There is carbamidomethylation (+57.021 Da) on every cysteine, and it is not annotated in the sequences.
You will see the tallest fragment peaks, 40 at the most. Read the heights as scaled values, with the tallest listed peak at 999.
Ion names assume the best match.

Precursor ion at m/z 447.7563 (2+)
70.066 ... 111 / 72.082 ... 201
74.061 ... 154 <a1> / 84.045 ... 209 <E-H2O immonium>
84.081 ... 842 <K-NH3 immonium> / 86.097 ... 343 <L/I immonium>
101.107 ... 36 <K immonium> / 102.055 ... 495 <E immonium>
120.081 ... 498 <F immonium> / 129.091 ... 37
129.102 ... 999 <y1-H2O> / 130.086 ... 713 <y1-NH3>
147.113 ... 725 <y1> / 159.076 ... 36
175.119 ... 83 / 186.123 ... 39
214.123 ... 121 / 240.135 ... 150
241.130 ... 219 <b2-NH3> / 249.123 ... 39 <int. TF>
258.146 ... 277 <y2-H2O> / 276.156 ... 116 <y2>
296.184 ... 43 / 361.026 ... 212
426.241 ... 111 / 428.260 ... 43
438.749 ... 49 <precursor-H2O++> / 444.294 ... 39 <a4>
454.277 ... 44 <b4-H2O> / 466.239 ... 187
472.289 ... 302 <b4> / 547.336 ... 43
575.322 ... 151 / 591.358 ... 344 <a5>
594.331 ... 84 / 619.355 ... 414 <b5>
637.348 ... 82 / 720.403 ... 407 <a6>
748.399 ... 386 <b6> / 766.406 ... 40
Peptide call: TRITFEK, 95%
Modifications: none
Molecular formula: C40H67N11O12
Error: +1.1 ppm
Organism: Dreissena polymorpha
Neutral mass: 893.498 Da

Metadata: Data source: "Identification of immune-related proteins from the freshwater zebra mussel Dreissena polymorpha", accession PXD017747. The sample originates from Dreissena polymorpha. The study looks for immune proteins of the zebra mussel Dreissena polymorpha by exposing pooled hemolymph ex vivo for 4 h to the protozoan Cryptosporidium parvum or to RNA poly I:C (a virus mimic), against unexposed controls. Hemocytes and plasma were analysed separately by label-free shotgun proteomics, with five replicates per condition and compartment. Digestion was done with trypsin. Acquisition instrument: Q Exactive HF.